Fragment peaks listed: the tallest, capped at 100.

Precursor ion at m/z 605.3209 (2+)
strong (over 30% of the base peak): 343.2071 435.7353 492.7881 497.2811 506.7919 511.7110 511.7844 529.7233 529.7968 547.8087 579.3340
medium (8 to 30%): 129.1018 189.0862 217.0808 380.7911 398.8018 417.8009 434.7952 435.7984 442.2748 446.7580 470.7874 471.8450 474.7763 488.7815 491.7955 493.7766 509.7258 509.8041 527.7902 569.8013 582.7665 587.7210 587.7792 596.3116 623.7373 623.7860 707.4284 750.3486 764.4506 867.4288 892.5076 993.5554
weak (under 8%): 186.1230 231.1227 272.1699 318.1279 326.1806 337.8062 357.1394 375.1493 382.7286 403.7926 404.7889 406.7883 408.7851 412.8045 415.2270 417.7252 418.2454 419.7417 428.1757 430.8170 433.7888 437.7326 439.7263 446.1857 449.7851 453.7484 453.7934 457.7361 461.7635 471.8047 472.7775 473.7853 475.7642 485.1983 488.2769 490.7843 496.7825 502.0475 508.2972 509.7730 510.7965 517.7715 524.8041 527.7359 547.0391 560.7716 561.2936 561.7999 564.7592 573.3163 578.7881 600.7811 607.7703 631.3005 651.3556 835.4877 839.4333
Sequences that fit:
1) SETGAGKHVPRA | 99%
Chemical formula: C50H84N18O17 | Monoisotopic mass: 1208.6262 Da | Precursor error: +0.9 ppm | Share of listed intensity explained: 30% | Bond coverage: 9 of 11 | Neutral mass: 1208.627 Da
Assigned peaks: {"a2": 189.0862, "b2": 217.0808, "b3": 318.1279, "y3-NH3": 326.1806, "y3": 343.2071, "b4-H2O": 357.1394, "b4": 375.1493, "y7²⁺": 382.7286, "y8²⁺": 418.2454, "b5-H2O": 428.1757, "y4": 442.2748, "b5": 446.1857, "y9²⁺": 446.7580, "b6-H2O": 485.1983, "y10-H2O²⁺": 488.2769, "y10²⁺": 497.2811, "y11²⁺": 561.7999, "y5": 579.3340, "parent-H2O²⁺": 596.3116, "b7": 631.3005, "y6": 707.4284, "b8-H2O": 750.3486, "y7": 764.4506, "y8": 835.4877, "a9": 839.4333, "b9": 867.4288, "y9": 892.5076, "y10": 993.5554}

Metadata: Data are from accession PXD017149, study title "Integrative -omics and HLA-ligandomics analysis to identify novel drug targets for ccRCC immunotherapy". Origin (species): Homo sapiens. Sample conditions: material: tumor tissue; clinical group: clear cell renal cell carcinoma; extract: HLA class II peptides (Tü39 and L243 immunoprecipitation). Keep in mind that nobody digested this sample with a protease before measuring it. For these measurements the instrument was LTQ Orbitrap and fragmentation was done by HCD.